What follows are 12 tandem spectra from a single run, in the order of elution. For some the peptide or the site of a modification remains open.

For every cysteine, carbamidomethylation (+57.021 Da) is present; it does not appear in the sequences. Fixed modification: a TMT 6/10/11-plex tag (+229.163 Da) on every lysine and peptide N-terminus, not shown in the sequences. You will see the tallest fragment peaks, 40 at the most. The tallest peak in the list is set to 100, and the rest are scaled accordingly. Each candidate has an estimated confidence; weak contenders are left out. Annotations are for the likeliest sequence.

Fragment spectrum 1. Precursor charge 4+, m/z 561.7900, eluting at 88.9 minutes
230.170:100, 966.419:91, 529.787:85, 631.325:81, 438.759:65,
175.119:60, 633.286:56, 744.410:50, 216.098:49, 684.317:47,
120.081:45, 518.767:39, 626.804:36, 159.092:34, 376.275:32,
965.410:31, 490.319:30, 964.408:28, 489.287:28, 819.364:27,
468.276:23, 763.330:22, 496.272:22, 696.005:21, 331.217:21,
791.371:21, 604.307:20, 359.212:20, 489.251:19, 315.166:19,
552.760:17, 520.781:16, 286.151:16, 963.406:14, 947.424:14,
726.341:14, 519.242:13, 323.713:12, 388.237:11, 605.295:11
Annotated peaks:
imm. F 120.081
tag ion 230.170
y3 2+ 323.713
b1 331.217
y1 376.275
b2 388.237
y5 2+ 438.759
b3 489.287
y2 490.319
y6 2+ 496.272
b7 2+ 518.767
y8 2+ 604.307
b9 2+ 626.804
b10 2+ 684.317
y10 2+ 726.341
Putative peptide: TGTFREDTDDTERNK with an M+1 precursor
Confidence: secure
Formula: C87[13C]8H153N25[15N]2O35 | Calculated mass: 2242.1231 Da

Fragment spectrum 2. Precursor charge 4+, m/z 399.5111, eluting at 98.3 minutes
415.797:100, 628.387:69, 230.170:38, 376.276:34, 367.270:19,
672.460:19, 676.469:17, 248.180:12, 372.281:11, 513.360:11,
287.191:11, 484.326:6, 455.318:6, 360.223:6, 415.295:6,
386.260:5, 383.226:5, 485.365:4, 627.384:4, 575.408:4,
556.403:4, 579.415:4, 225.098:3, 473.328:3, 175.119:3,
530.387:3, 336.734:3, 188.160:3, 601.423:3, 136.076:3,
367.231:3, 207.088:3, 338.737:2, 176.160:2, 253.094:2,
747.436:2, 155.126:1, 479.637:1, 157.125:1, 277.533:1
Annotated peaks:
int(DH-CO) 225.098
tag ion 230.170
int(DH) 253.094
y3 3+ 277.533
b1 287.191
y2 2+ 367.270
a2 372.281
y1 376.276
b5 2+ 383.226
y3 2+ 415.797
int(PK) 455.318
y4 2+ 484.326
a3 485.365
b3 513.360
b4 628.387
b5-H2O 747.436
Putative peptide: GLLDHPKK
Confidence: secure
Formula: C65[13C]12H130N15[15N]3O17 | Calculated mass: 1594.0175 Da | Error: -1.4 ppm | Cleavage: one end was not made by the enzyme

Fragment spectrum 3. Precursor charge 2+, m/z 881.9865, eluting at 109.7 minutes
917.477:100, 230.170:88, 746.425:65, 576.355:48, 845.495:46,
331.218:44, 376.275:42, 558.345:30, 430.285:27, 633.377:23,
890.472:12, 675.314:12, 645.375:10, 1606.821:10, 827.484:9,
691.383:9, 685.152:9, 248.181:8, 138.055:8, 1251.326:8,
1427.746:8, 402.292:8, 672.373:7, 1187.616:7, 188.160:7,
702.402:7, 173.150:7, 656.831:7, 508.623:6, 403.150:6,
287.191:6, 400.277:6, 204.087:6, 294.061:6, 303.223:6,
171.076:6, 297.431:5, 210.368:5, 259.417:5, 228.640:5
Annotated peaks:
tag ion 230.170
a1 303.223
b1 331.218
y1 376.275
a2 402.292
b2 430.285
b3 558.345
y3 576.355
b4 645.375
y4 691.383
b5 746.425
b6-H2O 827.484
b6 845.495
y6 917.477
Putative peptide: TVQSTVPEDAEK with an M+1 precursor
Confidence: secure
Formula: C70[13C]8H130N16[15N]2O27 | Calculated mass: 1760.9562 Da

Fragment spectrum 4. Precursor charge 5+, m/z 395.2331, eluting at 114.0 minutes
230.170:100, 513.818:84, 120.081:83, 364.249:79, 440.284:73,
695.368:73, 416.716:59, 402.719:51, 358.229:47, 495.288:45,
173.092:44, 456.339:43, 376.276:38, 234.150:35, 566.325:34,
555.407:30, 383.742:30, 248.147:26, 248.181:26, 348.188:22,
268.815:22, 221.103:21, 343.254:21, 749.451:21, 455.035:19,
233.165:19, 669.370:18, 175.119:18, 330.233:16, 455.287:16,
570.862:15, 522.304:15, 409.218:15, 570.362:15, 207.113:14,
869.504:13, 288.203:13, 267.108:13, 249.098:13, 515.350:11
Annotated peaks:
imm. F 120.081
tag ion 230.170
b2 2+ 248.147
int(EH-H2O) 249.098
int(EH) 267.108
a1 330.233
b4 2+ 348.188
b1 358.229
y1 376.276
y4 2+ 383.742
b5 2+ 416.716
y5 2+ 440.284
b2 495.288
y6 2+ 513.818
y2-NH3 515.350
b3 566.325
y7 2+ 570.362
y7 2+ isotope 570.862
b4 695.368
y4-NH3 749.451
Putative peptide: QHAEHIFLSFRK with an M+1 precursor
Confidence: secure
Formula: C86[13C]8H145N23[15N]2O21 | Calculated mass: 1970.1256 Da

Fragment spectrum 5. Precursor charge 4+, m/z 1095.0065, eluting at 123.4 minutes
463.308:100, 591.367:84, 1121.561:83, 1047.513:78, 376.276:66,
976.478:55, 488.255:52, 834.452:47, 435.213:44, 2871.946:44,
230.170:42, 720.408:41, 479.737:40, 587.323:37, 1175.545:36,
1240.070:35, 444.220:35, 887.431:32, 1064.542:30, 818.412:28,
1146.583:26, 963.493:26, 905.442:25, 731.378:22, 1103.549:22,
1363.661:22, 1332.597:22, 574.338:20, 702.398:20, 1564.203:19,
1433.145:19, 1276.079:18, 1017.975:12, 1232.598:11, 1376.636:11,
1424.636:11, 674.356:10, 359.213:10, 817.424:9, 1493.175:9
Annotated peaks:
tag ion 230.170
b1 359.213
y1 376.276
y2 463.308
b2 488.255
y3-NH3 574.338
b3 587.323
y3 591.367
b4 674.356
y4-H2O 702.398
y4 720.408
b5 731.378
y5-NH3 817.424
b6 818.412
y5 834.452
b7-H2O 887.431
b7 905.442
y6 963.493
b8 976.478
b18 2+ 1017.975
b9 1047.513
y7 1064.542
y8-H2O 1103.549
y8 1121.561
b10 1146.583
b21 2+ 1175.545
y9-NH3 1232.598
b22 2+ 1240.070
b24 2+ 1332.597
y10 1363.661
b26-NH3 2+ 1424.636
b26 2+ 1433.145
Putative peptide: EEVSGSSAAVTENADSDRISDEANSNFNQGTENEQSK with an M+2 precursor
Confidence: probable
Runners-up: EEVSGSSAAVTENADSDRISDEANSNFN[Deamidated]QGTENEQSK with an M+1 precursor (outside chance); EEVSGSSAAVTENADSDRISDEANSN[Deamidated]FNQGTENEQSK with an M+1 precursor (outside chance)
Formula: C170[13C]8H282N50[15N]2O76 | Calculated mass: 4374.0009 Da

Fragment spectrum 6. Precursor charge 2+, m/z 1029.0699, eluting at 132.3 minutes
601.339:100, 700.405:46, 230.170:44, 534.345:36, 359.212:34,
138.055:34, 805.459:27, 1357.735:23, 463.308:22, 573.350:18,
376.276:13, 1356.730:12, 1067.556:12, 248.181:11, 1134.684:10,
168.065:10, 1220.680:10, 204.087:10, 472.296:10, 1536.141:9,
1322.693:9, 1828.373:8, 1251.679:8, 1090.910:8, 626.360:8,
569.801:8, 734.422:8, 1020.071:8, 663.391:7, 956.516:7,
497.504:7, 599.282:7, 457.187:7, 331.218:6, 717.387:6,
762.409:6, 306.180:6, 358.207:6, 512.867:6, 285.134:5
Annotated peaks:
tag ion 230.170
a1 331.218
b1 359.212
y1 376.276
y2 463.308
b2 472.296
y3 534.345
b8 2+ 569.801
a3 573.350
b3 601.339
y4 663.391
b4 700.405
y5 734.422
y6 805.459
b7 1067.556
b9 1251.679
y11 1356.730
y11 isotope 1357.735
Putative peptide: ELEVHTEALAAEASK with an M+1 precursor
Confidence: secure
Formula: C84[13C]8H152N20[15N]2O30 | Calculated mass: 2055.1254 Da

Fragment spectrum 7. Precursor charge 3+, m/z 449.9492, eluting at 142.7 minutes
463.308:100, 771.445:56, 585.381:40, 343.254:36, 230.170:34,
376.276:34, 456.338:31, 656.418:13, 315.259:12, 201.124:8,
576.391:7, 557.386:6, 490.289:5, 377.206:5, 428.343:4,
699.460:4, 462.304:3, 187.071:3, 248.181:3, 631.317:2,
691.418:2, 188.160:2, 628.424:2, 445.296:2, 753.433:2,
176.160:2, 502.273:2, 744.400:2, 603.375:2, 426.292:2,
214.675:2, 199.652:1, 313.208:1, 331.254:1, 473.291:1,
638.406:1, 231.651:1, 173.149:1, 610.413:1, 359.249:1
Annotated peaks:
int(AD) 187.071
int(IS) 201.124
tag ion 230.170
a1 315.259
b1 343.254
y1-NH3 359.249
y1 376.276
a2 428.343
y2-H2O 445.296
b2 456.338
y2 463.308
a3 557.386
y3 576.391
b3 585.381
a4 628.424
b4-H2O 638.406
b4 656.418
y4 691.418
b5-H2O 753.433
b5 771.445
Putative peptide: LIEADISK with an M+1 precursor
Confidence: secure
Formula: C55[13C]8H109N11[15N]2O18 | Calculated mass: 1345.8223 Da

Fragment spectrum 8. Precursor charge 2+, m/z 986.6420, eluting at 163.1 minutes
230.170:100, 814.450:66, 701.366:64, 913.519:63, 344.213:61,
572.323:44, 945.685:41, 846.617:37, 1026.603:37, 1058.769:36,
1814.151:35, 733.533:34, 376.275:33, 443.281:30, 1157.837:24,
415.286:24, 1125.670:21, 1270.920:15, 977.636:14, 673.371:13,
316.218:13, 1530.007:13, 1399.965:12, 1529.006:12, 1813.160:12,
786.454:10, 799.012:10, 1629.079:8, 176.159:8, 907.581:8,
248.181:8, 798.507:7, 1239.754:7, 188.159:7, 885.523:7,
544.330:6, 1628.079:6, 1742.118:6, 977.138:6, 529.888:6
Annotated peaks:
tag ion 230.170
a1 316.218
b1 344.213
y1 376.275
a2 415.286
b2 443.281
y5 2+ 529.888
a3 544.330
b3 572.323
a4 673.371
b4 701.366
y2 733.533
a5 786.454
b10 2+ 798.507
b10 2+ isotope 799.012
b5 814.450
y3 846.617
a6 885.523
b6 913.519
y4 945.685
parent-H2O 2+ 977.138
parent-NH3 2+ 977.636
b7 1026.603
y5 1058.769
b8 1125.670
y6 1157.837
y7 1270.920
y8 1399.965
y9 1529.006
y9 isotope 1530.007
y10 1628.079
y10 isotope 1629.079
Putative peptide: NVEELVIVLKK with an M+1 precursor
Confidence: secure
Formula: C83[13C]12H166N17[15N]3O23 | Calculated mass: 1970.2748 Da

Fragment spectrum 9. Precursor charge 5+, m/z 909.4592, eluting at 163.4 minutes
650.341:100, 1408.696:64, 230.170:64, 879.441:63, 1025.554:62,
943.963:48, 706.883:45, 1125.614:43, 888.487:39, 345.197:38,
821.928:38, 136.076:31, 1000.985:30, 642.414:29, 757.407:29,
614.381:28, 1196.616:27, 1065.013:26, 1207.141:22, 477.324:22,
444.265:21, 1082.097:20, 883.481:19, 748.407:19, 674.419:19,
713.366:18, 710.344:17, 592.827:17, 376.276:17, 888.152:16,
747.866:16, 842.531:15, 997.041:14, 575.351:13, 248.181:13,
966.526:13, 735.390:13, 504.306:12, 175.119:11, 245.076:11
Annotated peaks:
imm. Y 136.076
y1 175.119
tag ion 230.170
int(ED) 245.076
b1 345.197
b2 444.265
y5 575.351
b9 2+ 592.827
int(GNLK) 642.414
b10 2+ 650.341
y6 674.419
b11 2+ 706.883
b5 713.366
b12-H2O 2+ 748.407
b12 2+ 757.407
b13 2+ 821.928
b14 2+ 879.441
y13 2+ 883.481
b15 2+ 943.963
y8 966.526
y15 2+ 997.041
b16 2+ 1000.985
y16 2+ 1025.554
b17 2+ 1065.013
y17 2+ 1082.097
y18 2+ 1125.614
y10 1196.616
y19 2+ 1207.141
y12 1408.696
Putative peptide: DVPGDRTTIDLTEDENQYSIGNLKPDTEYEVSLISR with an M+2 precursor
Confidence: favoured

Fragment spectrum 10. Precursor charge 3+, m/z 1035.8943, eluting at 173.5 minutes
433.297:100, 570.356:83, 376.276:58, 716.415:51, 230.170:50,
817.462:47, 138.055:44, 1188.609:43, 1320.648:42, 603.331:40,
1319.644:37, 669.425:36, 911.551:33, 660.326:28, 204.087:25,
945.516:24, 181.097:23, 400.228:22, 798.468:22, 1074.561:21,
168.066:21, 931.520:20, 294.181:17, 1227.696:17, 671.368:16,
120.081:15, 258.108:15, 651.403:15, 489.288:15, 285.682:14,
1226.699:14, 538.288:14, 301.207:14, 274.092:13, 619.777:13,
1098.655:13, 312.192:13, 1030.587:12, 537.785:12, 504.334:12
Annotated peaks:
imm. F 120.081
tag ion 230.170
int(QE) 258.108
y3 2+ 285.682
int(PTL-H2O) 294.181
b1 301.207
int(PTL) 312.192
y1 376.276
y2 433.297
b3 489.288
y3 570.356
b4 603.331
y4 669.425
b5 716.415
y5 798.468
b6 817.462
y6 911.551
b7 945.516
b8 1074.561
b9 1188.609
y9 1226.699
y9 isotope 1227.696
b10 1319.644
b10 isotope 1320.648
Putative peptide: ATSNLTQENMPTLFVESVLEVHGK with an M+3 precursor
Confidence: secure
Formula: C131[13C]8H226N32[15N]2O43S | Calculated mass: 3101.6473 Da

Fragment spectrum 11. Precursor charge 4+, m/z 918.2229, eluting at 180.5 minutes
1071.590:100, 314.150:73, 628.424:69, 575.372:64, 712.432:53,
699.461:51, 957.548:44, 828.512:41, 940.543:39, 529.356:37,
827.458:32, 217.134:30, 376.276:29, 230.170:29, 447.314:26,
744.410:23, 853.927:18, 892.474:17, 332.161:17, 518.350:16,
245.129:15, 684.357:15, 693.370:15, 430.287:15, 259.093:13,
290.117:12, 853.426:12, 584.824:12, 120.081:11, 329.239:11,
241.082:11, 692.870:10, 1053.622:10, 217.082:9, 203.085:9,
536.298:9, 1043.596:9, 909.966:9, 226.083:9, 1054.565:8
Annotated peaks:
imm. F 120.081
int(MA) 203.085
int(SE) 217.082
int(PF-CO) 217.134
tag ion 230.170
int(EE-H2O) 241.082
int(PF) 245.129
int(EE) 259.093
int(SMA) 290.117
int(PFS-H2O) 314.150
b1 329.239
int(PFS) 332.161
y1 376.276
b2 430.287
y2 447.314
y3 518.350
b3 529.356
y4 575.372
b4 628.424
b5 699.461
y5 712.432
y6 827.458
y13 2+ 853.426
y13 2+ isotope 853.927
y14 2+ 909.966
y7 940.543
b7 957.548
a8 1043.596
y8 1053.622
b8-NH3 1054.565
b8 1071.590
Putative peptide: VTVVAEENPFSMAMLLSEECFILDHGAAK with an M+3 precursor
Confidence: secure
Formula: C157[13C]8H262N36[15N]2O49S3 | Calculated mass: 3665.8549 Da

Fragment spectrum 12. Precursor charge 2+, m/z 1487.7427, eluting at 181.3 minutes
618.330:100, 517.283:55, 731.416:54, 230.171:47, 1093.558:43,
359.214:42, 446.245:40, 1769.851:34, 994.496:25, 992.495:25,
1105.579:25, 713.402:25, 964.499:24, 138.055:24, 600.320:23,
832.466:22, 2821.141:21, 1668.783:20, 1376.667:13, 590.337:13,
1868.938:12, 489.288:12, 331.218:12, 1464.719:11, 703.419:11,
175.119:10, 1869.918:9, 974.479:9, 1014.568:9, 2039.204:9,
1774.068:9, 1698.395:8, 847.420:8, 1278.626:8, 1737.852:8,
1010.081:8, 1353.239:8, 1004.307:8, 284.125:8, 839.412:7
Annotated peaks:
y1 175.119
tag ion 230.171
int(PAD) 284.125
a1 331.218
b1 359.214
b2 446.245
a3 489.288
b3 517.283
a4 590.337
b4-H2O 600.320
b4 618.330
a5 703.419
b5-H2O 713.402
b5 731.416
b6 832.466
y6 847.420
a7 964.499
b7-H2O 974.479
b7 992.495
y7 994.496
y8 1093.558
b8 1105.579
y11 1376.667
Putative peptide: ESATITCLVTGFSPADVFVQWMQR with an M+2 precursor
Confidence: secure
Formula: C130[13C]4H207N32[15N]O39S2 | Calculated mass: 2971.4775 Da

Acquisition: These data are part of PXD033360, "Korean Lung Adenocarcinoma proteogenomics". Derived from Homo sapiens. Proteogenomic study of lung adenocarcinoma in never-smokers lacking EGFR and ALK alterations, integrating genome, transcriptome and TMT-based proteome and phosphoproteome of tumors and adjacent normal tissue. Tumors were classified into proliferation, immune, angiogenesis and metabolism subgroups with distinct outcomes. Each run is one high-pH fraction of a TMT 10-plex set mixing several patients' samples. Recorded for this sample: material: lung tissue; clinical group: never-smoker lung adenocarcinoma without EGFR or ALK alteration; extract: tryptic peptides, high-pH reversed-phase fraction, global proteome; fraction: 21. Enzyme used for proteolysis: trypsin. How were the spectra acquired? On Q Exactive, using HCD.